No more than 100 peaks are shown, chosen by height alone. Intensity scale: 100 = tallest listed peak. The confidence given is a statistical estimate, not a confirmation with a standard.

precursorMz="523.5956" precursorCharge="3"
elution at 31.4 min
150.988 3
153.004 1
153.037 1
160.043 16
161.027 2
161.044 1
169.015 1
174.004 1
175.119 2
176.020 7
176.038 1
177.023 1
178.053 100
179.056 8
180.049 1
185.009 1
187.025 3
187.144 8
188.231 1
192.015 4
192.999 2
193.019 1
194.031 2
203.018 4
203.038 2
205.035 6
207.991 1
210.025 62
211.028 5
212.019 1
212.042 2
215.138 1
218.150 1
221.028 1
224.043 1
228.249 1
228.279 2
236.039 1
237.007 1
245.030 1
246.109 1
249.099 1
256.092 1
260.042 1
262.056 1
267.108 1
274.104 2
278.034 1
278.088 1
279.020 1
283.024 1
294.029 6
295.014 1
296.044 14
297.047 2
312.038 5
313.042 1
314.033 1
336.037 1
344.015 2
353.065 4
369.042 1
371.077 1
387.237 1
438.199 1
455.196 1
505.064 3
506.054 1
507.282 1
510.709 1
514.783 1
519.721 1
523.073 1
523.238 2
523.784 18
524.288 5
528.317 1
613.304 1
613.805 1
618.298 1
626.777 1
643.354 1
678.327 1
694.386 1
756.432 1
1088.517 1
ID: TLEHQEHFTEVAK (probable, 90%)
Mods: none; Calculated mass: 1567.7631 Da; Precursor mass error: +1.2 ppm; Cleavages seen: 6 of 12; Order not fixed by the main ion series: T1-L2, Q5-H7, F8-E10, A12-K13
Explained peaks: y2 (218.150); y6 (694.386); y9 (1088.517); y10++ (613.304); b2 (215.138); b7++ (438.199); b10++ (626.777); a2 (187.144); y10++ iso1 (613.805)

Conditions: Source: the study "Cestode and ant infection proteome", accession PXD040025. Organism(s): Temnothorax nylanderi. Haemolymph in ammonium bicarbonate, reduced (DTT), alkylated (iodoacetamide), LysC/trypsin digested, C18 StageTip; nanoLC 50 cm C18, 90 min gradient, Orbitrap Exploris 480 Top20 DDA with HCD. enzyme=trypsin. The method of fragmentation was HCD.